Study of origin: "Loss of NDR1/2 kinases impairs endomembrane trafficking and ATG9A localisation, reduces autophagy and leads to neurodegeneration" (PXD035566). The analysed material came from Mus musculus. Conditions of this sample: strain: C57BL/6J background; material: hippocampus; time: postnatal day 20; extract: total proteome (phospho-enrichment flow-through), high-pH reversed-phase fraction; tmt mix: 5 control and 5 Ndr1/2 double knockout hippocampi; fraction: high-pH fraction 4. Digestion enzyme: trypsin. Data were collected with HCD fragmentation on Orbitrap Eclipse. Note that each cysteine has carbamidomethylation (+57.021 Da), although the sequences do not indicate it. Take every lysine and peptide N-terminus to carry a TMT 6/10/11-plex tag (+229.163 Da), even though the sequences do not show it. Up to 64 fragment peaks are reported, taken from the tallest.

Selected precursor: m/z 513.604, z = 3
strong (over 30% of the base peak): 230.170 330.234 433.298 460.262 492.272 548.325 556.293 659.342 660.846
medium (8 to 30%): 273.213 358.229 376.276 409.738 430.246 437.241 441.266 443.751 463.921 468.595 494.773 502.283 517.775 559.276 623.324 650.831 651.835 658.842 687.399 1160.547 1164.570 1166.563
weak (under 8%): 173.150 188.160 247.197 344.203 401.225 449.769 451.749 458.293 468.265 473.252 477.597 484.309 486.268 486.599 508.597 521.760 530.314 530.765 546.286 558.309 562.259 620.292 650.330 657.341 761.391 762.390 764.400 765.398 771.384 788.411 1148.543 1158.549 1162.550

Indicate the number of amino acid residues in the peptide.
The peptide is 9 residues long.

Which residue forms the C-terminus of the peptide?
Lysine, K.

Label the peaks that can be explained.
- 376.276: y1 +K
- 433.298: y2 +G
- 548.325: y3 +D
- 409.738: y5^2 +NR
- 460.262: y6^2 +T
- 517.775: y7^2 +D
- 358.229: b1 +Q
- 620.292: b3 +M[Oxidation]D
- 530.314: y3-18
- 687.399: y4-17
- 344.203: y4-17^2
- 401.225: y5-17^2
- 451.749: y6-17^2
- 441.266: b2-64
- 556.293: b3-64
- 657.341: b4-64
- 771.384: b5-64
- 330.234: a1
- 492.272: precursor-64^3
- 230.170: tag ion

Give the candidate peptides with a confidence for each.
QM[Oxidation]DTNRDGK
How sure: 99%

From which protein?
Neurocalcin-delta (Ncald, Q91X97), residues 155 to 163.

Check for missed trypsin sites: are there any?
The enzyme failed to cut after R6, giving a count of 1.

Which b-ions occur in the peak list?
b1 and b3.